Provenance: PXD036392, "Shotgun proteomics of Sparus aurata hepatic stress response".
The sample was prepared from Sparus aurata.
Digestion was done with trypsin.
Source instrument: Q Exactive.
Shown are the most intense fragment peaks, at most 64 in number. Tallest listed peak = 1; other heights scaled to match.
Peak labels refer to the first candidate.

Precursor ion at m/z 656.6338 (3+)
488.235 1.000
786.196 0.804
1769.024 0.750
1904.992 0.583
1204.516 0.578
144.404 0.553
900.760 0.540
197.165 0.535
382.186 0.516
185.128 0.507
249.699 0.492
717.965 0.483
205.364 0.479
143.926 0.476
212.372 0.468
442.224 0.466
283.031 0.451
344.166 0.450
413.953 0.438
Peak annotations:
mz,ion
488.235,y4
1204.516,y10
185.128,b2 +LA
Possible sequences:
- LAQQWHPDNFQDPDEK | tentative, 60%
Neutral mass: 1966.880 Da